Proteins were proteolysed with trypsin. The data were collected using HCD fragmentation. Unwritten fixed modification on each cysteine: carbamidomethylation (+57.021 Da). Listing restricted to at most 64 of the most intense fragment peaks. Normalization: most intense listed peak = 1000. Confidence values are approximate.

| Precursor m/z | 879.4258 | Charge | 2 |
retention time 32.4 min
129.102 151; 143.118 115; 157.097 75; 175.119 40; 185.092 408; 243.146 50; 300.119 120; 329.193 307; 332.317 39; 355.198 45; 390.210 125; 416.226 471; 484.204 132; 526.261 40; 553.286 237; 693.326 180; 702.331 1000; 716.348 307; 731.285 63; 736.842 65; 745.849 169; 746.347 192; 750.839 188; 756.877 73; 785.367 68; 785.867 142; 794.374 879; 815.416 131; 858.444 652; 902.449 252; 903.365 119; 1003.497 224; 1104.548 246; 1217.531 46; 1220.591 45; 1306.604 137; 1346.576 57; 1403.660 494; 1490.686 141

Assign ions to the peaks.
| m/z | ion |
|---|---|
| 143.118 | a(2) |
| 157.097 | internal PS-CO |
| 175.119 | y(1) |
| 185.092 | internal PS |
| 300.119 | internal PSD |
| 329.193 | y(3) |
| 355.198 | b(4) |
| 416.226 | y(4) |
| 484.204 | internal PSPSD |
| 553.286 | y(5) |
| 693.326 | y(13)-H2O++ |
| 702.331 | y(13)++ |
| 716.348 | y(6) |
| 736.842 | y(14)-H2O++ |
| 745.849 | y(14)++ |
| 746.347 | y(14)++ isotope |
| 785.367 | y(15)-H2O++ |
| 785.867 | y(15)-NH3++ |
| 794.374 | y(15)++ |
| 815.416 | y(7) |
| 902.449 | y(8) |
| 1003.497 | y(9) |
| 1104.548 | y(10) |
| 1306.604 | y(12) |
| 1403.660 | y(13) |
| 1490.686 | y(14) |

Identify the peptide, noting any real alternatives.
GLPSPSDTTSVYHSPGR - 99%

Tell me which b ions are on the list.
b4.

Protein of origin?
Sterol regulatory element-binding protein 1 (SREBF1, P36956, Homo sapiens), residues 511 to 527.

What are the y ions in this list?
y1, y3, y4, y5, y6, y7, y8, y9, y10, y12, y13, y14 and y15.

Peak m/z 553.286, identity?
m/z 553.286 is identified as y(5), representing the last 5 residues (HSPGR), charge 1+.